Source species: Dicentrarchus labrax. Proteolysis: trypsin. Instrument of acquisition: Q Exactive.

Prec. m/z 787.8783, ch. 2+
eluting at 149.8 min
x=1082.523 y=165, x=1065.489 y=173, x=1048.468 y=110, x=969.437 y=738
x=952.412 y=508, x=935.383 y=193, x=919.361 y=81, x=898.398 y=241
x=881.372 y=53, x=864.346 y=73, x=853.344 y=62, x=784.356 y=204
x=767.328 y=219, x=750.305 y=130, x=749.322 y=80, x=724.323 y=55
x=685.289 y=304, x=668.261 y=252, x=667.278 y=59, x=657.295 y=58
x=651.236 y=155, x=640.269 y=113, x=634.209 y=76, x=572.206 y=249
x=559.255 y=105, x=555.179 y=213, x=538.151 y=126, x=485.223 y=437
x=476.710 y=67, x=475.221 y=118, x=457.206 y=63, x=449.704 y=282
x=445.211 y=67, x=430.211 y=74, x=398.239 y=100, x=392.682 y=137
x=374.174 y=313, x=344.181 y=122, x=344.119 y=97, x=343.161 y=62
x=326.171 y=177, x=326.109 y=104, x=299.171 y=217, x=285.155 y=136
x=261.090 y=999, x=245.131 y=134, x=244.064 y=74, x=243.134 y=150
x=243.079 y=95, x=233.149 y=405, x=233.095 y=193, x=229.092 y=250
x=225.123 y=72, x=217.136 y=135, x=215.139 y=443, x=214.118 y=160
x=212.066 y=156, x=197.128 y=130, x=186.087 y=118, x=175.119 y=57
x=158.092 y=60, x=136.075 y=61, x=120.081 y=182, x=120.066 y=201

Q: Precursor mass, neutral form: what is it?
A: The value is 1573.742 Da, the product of (m/z − 1.00728) and 2.

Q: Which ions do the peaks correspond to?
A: y1 120.07, y2 233.15, b2 229.09, b5 572.21, b6 685.29, b7 784.36, b8 898.40, b9 969.44, b10 1082.52, y2-18 215.14, y3-18 344.18, y4-18 475.22, b2-17 212.07, b3-17 326.11, b5-17 555.18, b6-18 667.28, b6-17 668.26, b7-17 767.33, b8-17 881.37, b9-17 952.41, b10-17 1065.49, a6 657.30, internal NA-28 158.09, internal NA 186.09, internal VN 214.12, internal IM-28 217.14, internal EL-18 225.12, internal ME-28 233.10, internal ME-18 243.08, internal EL 243.13, internal IM 245.13, internal ME 261.09, internal VNA 285.16, internal NAI 299.17, internal NDI 343.16, internal NND 344.12, internal IME 374.17, internal IVNA 398.24, internal NAIM 430.21, internal AIME 445.21, internal NNDI 457.21

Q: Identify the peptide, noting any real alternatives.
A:
- NNNNDIVNAIMELT - 0.99

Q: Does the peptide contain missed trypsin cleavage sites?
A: Missed sites: 0.